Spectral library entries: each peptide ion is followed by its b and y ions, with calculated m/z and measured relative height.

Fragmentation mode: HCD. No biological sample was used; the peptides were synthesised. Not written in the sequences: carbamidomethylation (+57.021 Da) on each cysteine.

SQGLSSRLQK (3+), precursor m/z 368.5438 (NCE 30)
147.113(253) y1
216.098(278) b2
273.119(43) b3
275.171(29) y2
316.198(50) y5++
359.714(399) y6++
388.255(16) y3
416.256(160) y7++
444.767(435) y8++
631.389(238) y5
718.421(999) y6
831.505(12) y7
888.526(9) y8

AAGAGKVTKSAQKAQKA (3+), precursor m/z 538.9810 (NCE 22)
143.081(259) b2
200.103(88) b3
218.150(154) y2
271.140(124) b4
328.162(53) b5
416.238(250) y8++
417.246(38) y4
436.253(63) b10++
530.809(107) y10++
535.801(57) b12++
545.341(84) y5
580.343(169) y11++
644.391(48) y12++
672.902(407) y13++
673.399(226) y6
699.397(188) b15++
708.420(120) y14++
736.931(999) y15++
772.449(94) y16++
784.468(59) b9
831.468(55) y8

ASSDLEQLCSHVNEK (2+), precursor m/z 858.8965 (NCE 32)
147.113(187) y1
159.076(235) b2
246.108(24) b3
276.155(167) y2
361.135(616) b4
390.198(532) y3
474.219(244) b5
489.267(332) y4
557.769(52) y9++
603.262(215) b6
622.290(74) y10++
626.326(321) y5
678.832(198) y11++
713.358(420) y6
731.321(148) b7
736.346(92) y12++
779.862(191) y13++
823.378(167) y14++
844.405(101) b8
873.388(999) y7
986.472(698) y8
1091.467(30) b10
1114.531(522) y9
1228.526(110) b11
1243.574(651) y10
1327.595(87) b12
1356.658(122) y11
1441.638(68) b13
1471.685(54) y12
1558.717(39) y13
1570.680(33) b14

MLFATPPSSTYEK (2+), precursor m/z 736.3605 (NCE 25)
147.113(12) y1
245.132(221) b2
276.155(7) y2
392.200(165) b3
406.195(3) y7++
439.219(7) y3
454.722(93) y8++
463.237(83) b4
505.245(44) y9++
540.266(8) y4
564.285(116) b5
614.298(22) y11++
627.298(8) y5
661.338(4) b6
670.840(2) y12++
714.330(11) y6
811.383(65) y7
908.436(999) y8
1009.484(249) y9
1080.521(164) y10
1227.589(150) y11
1325.608(2) b12
1340.673(6) y12

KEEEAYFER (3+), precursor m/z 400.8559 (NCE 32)
175.119(709) y1
226.119(96) y3++
258.145(134) b2
304.162(373) y2
387.187(80) b3
451.230(999) y3
516.230(112) b4
587.267(161) b5
614.293(288) y4
685.330(34) y5
750.330(24) b6

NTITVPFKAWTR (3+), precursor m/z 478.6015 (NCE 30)
175.119(33) y1
216.098(133) b2
276.167(29) y2
329.182(11) b3
331.193(38) y5++
404.727(30) y6++
453.253(999) y7++
462.246(73) y3
502.787(137) y8++
533.283(197) y4
553.311(171) y9++
609.853(209) y10++
660.377(55) y11++
661.378(159) y5
808.446(92) y6
905.499(511) y7
1004.568(37) y8
1105.615(9) y9

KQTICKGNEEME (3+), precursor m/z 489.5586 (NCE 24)
148.060(904) y1
257.161(19) b2
279.101(233) y2
358.208(62) b3
465.745(38) b8++
471.293(131) b4
530.266(198) b9++
594.788(999) b10++
631.323(75) b5
660.308(747) b11++
759.418(18) b6

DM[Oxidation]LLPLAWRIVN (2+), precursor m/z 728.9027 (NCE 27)
133.061(16) y1
232.129(9) y2
263.070(299) b2
376.154(758) b3
484.787(45) y8++
489.238(253) b4
501.314(32) y4
541.329(14) y9++
556.800(19) b9++
586.291(8) b5
613.342(29) b10++
662.876(12) b11++
687.394(55) y5
699.375(11) b6
758.431(47) y6
770.412(19) b7
871.515(15) y7
956.491(8) b8
968.568(999) y8
1081.652(67) y9
1112.592(9) b9
1194.736(47) y10
1225.676(14) b10

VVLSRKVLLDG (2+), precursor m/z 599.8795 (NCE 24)
191.066(76) y2
199.144(380) b2
304.150(163) y3
312.228(57) b3
417.234(110) y4
448.308(125) b8++
500.811(242) y9++
504.850(382) b9++
550.345(179) y10++
562.364(999) b10++
683.456(70) b6
782.525(210) b7
887.531(82) y8
895.609(180) b8
1000.615(221) y9

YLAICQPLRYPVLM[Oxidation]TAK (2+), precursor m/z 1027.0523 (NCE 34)
147.113(289) y1
218.150(198) y2
277.155(775) b2
319.198(242) y3
348.192(999) b3
466.233(163) y4
737.897(103) b12++
1115.603(147) b9
1278.666(124) b10
1304.740(183) y11
1474.787(88) b12
1587.872(217) b13

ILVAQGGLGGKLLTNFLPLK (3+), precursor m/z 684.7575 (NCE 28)
147.113(32) y1
227.175(527) b2
260.197(6) y2
326.244(123) b3
357.250(232) y3
397.281(33) b4
470.334(22) y4
497.806(7) b11++
525.340(19) b5
617.402(9) y5
622.392(8) y11++
639.382(7) b7
650.903(31) y12++
707.445(9) y13++
731.445(18) y6
735.956(51) y14++
764.466(286) y15++
828.496(215) y16++
832.493(66) y7
864.014(681) y17++
913.549(999) y18++
945.577(42) y8
953.580(9) b19++
970.091(154) y19++
994.604(17) b11
1058.661(33) y9
1243.777(9) y11
1300.799(29) y12